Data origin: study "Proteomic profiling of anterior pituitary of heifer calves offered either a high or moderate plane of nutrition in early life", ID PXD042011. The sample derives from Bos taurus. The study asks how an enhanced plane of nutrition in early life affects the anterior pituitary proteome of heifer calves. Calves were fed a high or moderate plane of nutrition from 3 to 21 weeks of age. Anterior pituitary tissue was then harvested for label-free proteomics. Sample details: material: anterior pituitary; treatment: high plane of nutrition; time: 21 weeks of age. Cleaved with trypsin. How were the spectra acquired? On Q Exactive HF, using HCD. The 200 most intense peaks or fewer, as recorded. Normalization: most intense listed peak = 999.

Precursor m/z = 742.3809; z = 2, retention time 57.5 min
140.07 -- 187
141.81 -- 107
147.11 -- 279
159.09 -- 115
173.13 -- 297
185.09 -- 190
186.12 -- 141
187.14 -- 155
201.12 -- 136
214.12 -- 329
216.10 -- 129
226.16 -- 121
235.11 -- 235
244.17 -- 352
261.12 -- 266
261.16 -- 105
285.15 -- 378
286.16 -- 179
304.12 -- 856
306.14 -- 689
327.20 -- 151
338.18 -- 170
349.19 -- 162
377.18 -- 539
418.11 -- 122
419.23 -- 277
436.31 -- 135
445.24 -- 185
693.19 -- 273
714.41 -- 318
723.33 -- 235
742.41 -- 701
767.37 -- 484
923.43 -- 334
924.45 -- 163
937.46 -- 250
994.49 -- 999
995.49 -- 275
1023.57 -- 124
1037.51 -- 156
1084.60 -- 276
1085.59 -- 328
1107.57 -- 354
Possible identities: {"AAYALGGLGSGFASNK": "very high"}
Modifications: none
Chemical formula: C66H102N18O21
Precursor error: +0.4 ppm
Intensity explained: 37%
Cleavages seen: 7 of 15
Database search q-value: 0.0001
Taxon: Bos taurus
Precursor neutral mass: 1482.747 Da
Residues whose order the peaks leave open: A1-Y3, G6-L8, G9-F12, A13-S14
Interpreted peaks: 147.11: y1 | 261.16: y2 | 285.15: GGLG internal | 306.14: b3 | 349.19: a4 | 377.18: b4 | 419.23: y4 | 767.37: y8 | 994.49: y11 | 995.49: y11 isotope | 1107.57: y12